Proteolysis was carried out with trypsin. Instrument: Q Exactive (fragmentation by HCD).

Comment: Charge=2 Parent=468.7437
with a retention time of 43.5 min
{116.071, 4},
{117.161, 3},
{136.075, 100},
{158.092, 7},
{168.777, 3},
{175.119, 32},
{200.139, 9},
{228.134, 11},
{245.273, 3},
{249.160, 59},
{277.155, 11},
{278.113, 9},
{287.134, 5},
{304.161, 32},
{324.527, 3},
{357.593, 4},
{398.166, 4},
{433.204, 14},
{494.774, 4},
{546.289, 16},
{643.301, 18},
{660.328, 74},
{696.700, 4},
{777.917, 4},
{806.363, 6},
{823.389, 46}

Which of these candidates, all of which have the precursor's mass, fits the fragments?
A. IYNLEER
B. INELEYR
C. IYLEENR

A. b and y ions matched: 7 for A, 3 for B and 4 for C.

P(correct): 99%
Peak identities:
m/z 136.075: immonium Y
m/z 158.092: y1-NH3
m/z 175.119: y1
m/z 200.139: internal NL-CO
m/z 228.134: internal NL
m/z 249.160: a2
m/z 277.155: b2
m/z 278.113: internal YN
m/z 287.134: y2-NH3
m/z 304.161: y2
m/z 433.204: y3
m/z 546.289: y4
m/z 643.301: y5-NH3
m/z 660.328: y5
m/z 806.363: y6-NH3
m/z 823.389: y6